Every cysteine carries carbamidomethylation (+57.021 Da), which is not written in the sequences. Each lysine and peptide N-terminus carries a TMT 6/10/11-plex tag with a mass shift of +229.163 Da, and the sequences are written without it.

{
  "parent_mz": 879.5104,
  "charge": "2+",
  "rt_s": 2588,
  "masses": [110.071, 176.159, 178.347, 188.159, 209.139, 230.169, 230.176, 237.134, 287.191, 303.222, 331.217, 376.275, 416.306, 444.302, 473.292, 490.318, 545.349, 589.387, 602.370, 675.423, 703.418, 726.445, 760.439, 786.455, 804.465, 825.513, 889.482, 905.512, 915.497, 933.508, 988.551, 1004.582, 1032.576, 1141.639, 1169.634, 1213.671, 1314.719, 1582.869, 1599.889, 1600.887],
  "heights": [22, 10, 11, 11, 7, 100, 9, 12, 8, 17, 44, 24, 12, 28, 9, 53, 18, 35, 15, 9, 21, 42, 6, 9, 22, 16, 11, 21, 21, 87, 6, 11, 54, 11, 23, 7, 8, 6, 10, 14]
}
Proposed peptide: TLTGTTEVHVNK
Posterior probability: 99%
Mods: only the fixed ones
Mass error: -1.5 ppm
Explained intensity: 88%
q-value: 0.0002
Species: Mus musculus
Ions assigned:
m/z 110.071: imm. H
m/z 209.139: int VH-CO
m/z 230.169: intact tag
m/z 237.134: int VH
m/z 303.222: a1
m/z 331.217: b1
m/z 376.275: y1
m/z 416.306: a2
m/z 444.302: b2
m/z 473.292: y2-NH3
m/z 490.318: y2
m/z 545.349: b3
m/z 589.387: y3
m/z 602.370: b4
m/z 675.423: a5
m/z 703.418: b5
m/z 726.445: y4
m/z 786.455: b6-H2O
m/z 804.465: b6
m/z 825.513: y5
m/z 905.512: a7
m/z 915.497: b7-H2O
m/z 933.508: b7
m/z 1004.582: a8
m/z 1032.576: b8
m/z 1141.639: a9
m/z 1169.634: b9
m/z 1213.671: y9
m/z 1314.719: y10

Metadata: The study covers Homo sapiens and Mus musculus. The study profiles proteome, phosphoproteome and enriched kinome of estrogen receptor-positive breast cancer patient-derived xenograft tumors, including ESR1 fusion-driven models, to find kinase reprogramming that could be targeted. Tumors were compared in multiplexed TMT experiments with deep fractionation and by targeted kinobead assays. Recorded for this sample: material: patient-derived xenograft tumor; clinical group: ER-positive breast cancer; fraction: 04. The digest was prepared with trypsin. Fragmentation: HCD; instrument: LTQ Orbitrap.